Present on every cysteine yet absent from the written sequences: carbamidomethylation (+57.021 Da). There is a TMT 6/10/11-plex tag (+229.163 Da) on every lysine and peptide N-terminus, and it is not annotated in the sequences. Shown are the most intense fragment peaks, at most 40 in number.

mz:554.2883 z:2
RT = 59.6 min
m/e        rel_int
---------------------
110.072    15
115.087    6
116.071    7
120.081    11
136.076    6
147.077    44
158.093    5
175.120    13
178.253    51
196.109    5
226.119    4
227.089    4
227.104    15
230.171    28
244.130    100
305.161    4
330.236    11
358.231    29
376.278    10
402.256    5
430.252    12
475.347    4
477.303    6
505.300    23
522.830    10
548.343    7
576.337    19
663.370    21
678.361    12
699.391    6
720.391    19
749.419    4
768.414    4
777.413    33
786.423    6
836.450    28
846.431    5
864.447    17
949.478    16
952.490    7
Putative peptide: QFASGGSPQ
How sure: 99%
Also possible: none
Modifications: only the fixed ones
Formula: C45[13C]4H75N12[15N]O16
Share of listed intensity explained: 67%
Cleavages seen: 8 of 8
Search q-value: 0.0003
Protein: Small ribosomal subunit protein uS12 (rpsL, B8G1W1)
Location: 35-43
Observed mass: 1106.562 Da
Cleavage: one end was not made by the enzyme
Order not fixed by the main ion series: none
Labelled peaks:
- immonium F, 120.081
- y1, 147.077
- y2-H2O, 226.119
- y2-NH3, 227.104
- intact tag, 230.171
- y2, 244.130
- a1, 330.236
- b1, 358.231
- a2, 477.303
- b2, 505.300
- a3, 548.343
- b3, 576.337
- b4, 663.370
- b5, 720.391
- a6, 749.419
- b6, 777.413
- a7, 836.450
- b7-H2O, 846.431
- b7, 864.447

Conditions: The origin of the sample is Desulfitobacterium hafniense DCB-2. Sample details: strain: DCB-2; material: cells; extract: OFF-Gel peptide fraction; fraction: 04. Proteins were cut into peptides with trypsin. Instrument: Orbitrap Fusion Lumos; fragmentation: HCD.